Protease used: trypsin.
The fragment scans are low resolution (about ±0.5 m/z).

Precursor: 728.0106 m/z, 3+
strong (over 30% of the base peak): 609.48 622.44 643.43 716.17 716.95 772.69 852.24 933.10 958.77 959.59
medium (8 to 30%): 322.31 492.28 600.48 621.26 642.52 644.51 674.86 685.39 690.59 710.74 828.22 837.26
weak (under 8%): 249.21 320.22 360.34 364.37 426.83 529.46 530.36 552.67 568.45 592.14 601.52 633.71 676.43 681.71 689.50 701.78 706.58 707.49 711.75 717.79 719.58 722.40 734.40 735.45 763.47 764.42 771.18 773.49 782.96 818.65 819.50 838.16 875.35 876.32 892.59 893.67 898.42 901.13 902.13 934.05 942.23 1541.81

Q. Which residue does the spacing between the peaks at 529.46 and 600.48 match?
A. Gap: 71.02 | Match: alanine (A) | Residue mass: 71.04

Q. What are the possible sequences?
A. EHDQEIFTNTDHDAILQR
ID confidence: 0.99
Lower-ranked matches: none

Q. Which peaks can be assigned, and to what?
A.
529.46,y4
600.48,y5 +A
852.24,y7 +HD
426.83,y7++
592.14,y10++ +NTD
642.52,y11++ +T
716.17,y12++ +F
772.69,y13++ +I
837.26,y14++ +E
901.13,y15++ +Q
958.77,y16++ +D
685.39,y17+++ +H
320.22,b5++
763.47,y13-H2O++
249.21,b2-H2O
492.28,b4-H2O
621.26,b5-H2O
782.96,b13-H2O++
828.22,y14-H2O++ or y14-NH3++
601.52,y5 isotope

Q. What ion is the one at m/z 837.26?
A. m/z 837.26 represents y14++, namely the last 14 residues (EIFTNTDHDAILQR), charge 2+.

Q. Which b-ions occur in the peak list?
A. b5.

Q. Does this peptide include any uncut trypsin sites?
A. None present.

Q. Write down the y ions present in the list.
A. y4, y5, y7, y10, y11, y12, y13, y14, y15, y16 and y17.